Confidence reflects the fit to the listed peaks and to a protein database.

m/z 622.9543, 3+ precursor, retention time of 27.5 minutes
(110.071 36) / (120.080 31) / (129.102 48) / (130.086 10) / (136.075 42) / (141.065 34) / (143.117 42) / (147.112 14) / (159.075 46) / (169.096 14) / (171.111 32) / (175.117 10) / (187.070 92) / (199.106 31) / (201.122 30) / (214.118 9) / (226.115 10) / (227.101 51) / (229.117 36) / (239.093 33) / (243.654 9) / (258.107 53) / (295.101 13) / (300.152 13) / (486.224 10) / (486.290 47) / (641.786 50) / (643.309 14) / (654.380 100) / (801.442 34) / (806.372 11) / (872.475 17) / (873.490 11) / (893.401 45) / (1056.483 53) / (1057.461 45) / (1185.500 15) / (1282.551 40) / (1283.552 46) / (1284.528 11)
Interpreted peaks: immonium H 110.071, immonium Y 136.075, internal-AV-CO 143.117, a2 159.075, internal-AV 171.111, y1 175.117, b2 187.070, internal-PE-CO 199.106, internal-VE-CO 201.122, internal-PE 227.101, internal-VE 229.117, b3 258.107, internal-EAV 300.152, b5 486.224, y10 2+ 641.786, y5 643.309, y6 806.372, y7 893.401, y8 1056.483, y9 1185.500, y10 1282.551, y10 isotope 1283.552
Sequences that fit:
1. GEAVEVPEYSYTEHTR (99%)
Molecular formula: C81H119N21O30; Calculated monoisotopic mass: 1865.8432 Da; Precursor mass error: -1.1 ppm; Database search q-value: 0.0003; Source protein: Uridine kinase (udk, Q9KT67); Residues: 86-101; Protein's organism: Vibrio cholerae; Stretches of unproven order: G1-E2, V4-E5, T12-T15

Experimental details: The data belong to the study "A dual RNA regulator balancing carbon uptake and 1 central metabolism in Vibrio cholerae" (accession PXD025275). Sample: Vibrio cholerae O1 biovar El Tor str. N16961. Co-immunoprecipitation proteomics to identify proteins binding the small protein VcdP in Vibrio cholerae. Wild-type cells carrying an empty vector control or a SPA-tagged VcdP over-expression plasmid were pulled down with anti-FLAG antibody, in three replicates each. The sample: material: cell lysate immunoprecipitate; genotype: wild type with empty vector control; treatment: anti-FLAG pull-down; medium: LB; time: mid-log phase. Proteolysis: trypsin. Instrument: Q Exactive Plus, HCD.